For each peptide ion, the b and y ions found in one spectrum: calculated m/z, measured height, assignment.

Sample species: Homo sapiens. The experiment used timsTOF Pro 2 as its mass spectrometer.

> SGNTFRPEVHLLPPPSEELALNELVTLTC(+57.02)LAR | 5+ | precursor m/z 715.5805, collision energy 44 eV
[359.240 322] "y3",
[367.205 267] "y6(2+)",
[467.263 143] "y8(2+)",
[507.220 220] "b5",
[563.275 201] "b10(2+)",
[619.817 245] "b11(2+)",
[620.318 201] "y5",
[676.359 245] "b12(2+)",
[733.403 187] "y6",
[737.408 121] "y13(2+)",
[760.374 124] "b7",
[773.412 154] "b14(2+)",
[834.450 970] "y7",
[858.472 124] "y15(2+)",
[865.455 227] "b16(2+)",
[889.416 999] "b8",
[929.976 234] "b17(2+)",
[933.519 432] "y8",
[988.485 326] "b9",
[994.497 410] "b18(2+)",
[1046.603 143] "y9",
[1051.039 274] "b19(2+)",
[1125.544 172] "b10",
[1175.645 88] "y10",
[1238.628 128] "b11",
[1264.643 143] "b23(2+)",
[1289.688 121] "y11",
[1351.712 256] "b12",
[1402.772 124] "y12"

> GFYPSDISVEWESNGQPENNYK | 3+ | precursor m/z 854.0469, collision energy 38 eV
[424.219 735] "y3",
[446.712 115] "y7(2+)",
[465.213 471] "b4",
[532.244 987] "y9(2+)",
[640.281 953] "y11(2+)",
[667.272 896] "b6",
[667.305 276] "y5",
[733.321 999] "y12(2+)",
[764.357 471] "y6",
[780.356 838] "b7",
[867.388 413] "b8",
[890.892 528] "y15(2+)",
[892.416 368] "y7",
[947.434 459] "y16(2+)",
[949.437 666] "y8",
[966.457 781] "b9",
[1063.480 769] "y9",
[1095.499 299] "b10",
[1096.990 402] "y19(2+)",
[1150.512 746] "y10",
[1279.555 218] "y11",
[1281.579 505] "b11"

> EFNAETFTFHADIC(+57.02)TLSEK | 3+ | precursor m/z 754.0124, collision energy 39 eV
[289.163 233] "y5(2+)",
[363.187 84] "y3",
[476.271 336] "y4",
[483.234 378] "y8(2+)",
[648.288 271] "b11(2+)",
[711.340 175] "y12(2+)",
[737.350 178] "y6",
[784.874 304] "y13(2+)",
[835.398 340] "y14(2+)",
[839.357 126] "b7",
[850.434 999] "y7",
[892.883 317] "b15(2+)",
[899.919 640] "y15(2+)",
[935.438 365] "y16(2+)",
[940.405 162] "b8",
[949.425 181] "b16(2+)",
[965.461 168] "y8",
[992.459 278] "y17(2+)",
[992.941 996] "b17(2+)",
[1036.498 217] "y9",
[1057.462 116] "b18(2+)",
[1087.473 78] "b9",
[1173.557 42] "y10",
[1320.625 87] "y11",
[1410.596 29] "b12",
[1421.673 178] "y12"

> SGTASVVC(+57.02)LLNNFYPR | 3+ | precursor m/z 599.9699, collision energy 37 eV
[272.172 254] "y2",
[503.246 324] "b6",
[582.303 286] "y4",
[696.346 181] "y5",
[762.345 143] "b8",
[810.389 999] "y6",
[875.429 86] "b9",
[923.473 232] "y7",
[1036.557 65] "y8",
[1196.588 178] "y9",
[1295.656 30] "y10"

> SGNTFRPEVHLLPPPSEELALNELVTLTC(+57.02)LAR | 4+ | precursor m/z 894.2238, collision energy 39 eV
[359.240 143] "y3",
[367.205 156] "y6(2+)",
[467.263 153] "y8(2+)",
[563.275 140] "b10(2+)",
[588.326 140] "y10(2+)",
[619.817 106] "b11(2+)",
[620.318 153] "y5",
[645.348 70] "y11(2+)",
[663.321 189] "b6",
[676.359 272] "b12(2+)",
[701.890 23] "y12(2+)",
[724.886 91] "b13(2+)",
[733.403 228] "y6",
[737.408 150] "y13(2+)",
[760.374 143] "b7",
[773.412 132] "b14(2+)",
[821.939 93] "b15(2+)",
[834.450 999] "y7",
[865.455 314] "b16(2+)",
[889.416 786] "b8",
[929.976 164] "b17(2+)",
[933.519 825] "y8",
[988.485 324] "b9",
[994.497 187] "b18(2+)",
[1046.603 135] "y9",
[1051.039 208] "b19(2+)",
[1086.558 166] "b20(2+)",
[1112.088 125] "y20(2+)",
[1125.544 75] "b10",
[1143.100 166] "b21(2+)",
[1175.645 93] "y10",
[1238.628 122] "b11",
[1264.643 106] "b23(2+)",
[1289.688 26] "y11",
[1321.185 192] "b24(2+)",
[1351.712 119] "b12"

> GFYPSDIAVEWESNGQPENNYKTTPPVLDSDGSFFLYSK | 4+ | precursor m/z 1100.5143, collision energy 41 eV
[657.361 421] "y5",
[667.272 568] "b6",
[780.356 452] "b7",
[804.429 410] "y6",
[836.417 757] "y15(2+)",
[851.393 400] "b8",
[891.461 494] "y7",
[948.483 200] "y8",
[950.462 200] "b9",
[1063.510 105] "y9",
[1083.044 999] "y19(2+)",
[1140.065 95] "y20(2+)",
[1265.568 105] "y11",
[1413.138 263] "b25(2+)"

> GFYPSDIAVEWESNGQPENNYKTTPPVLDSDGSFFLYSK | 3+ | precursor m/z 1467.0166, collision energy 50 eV
[446.234 74] "y7(2+)",
[510.292 719] "y4",
[532.258 206] "y9(2+)",
[657.361 388] "y5",
[667.272 388] "b6",
[739.364 561] "y13(2+)",
[780.356 495] "b7",
[787.891 330] "y14(2+)",
[804.429 371] "y6",
[836.417 999] "y15(2+)",
[851.393 413] "b8",
[891.461 215] "y7",
[937.465 520] "y17(2+)",
[948.483 182] "y8",
[950.462 231] "b9",
[1063.510 173] "y9",
[1079.504 305] "b10",
[1150.542 396] "y10",
[1378.652 347] "y12",
[1511.199 99] "b27(2+)",
[1774.828 289] "y31(2+)",
[1780.781 74] "b16",
[1877.834 239] "b17"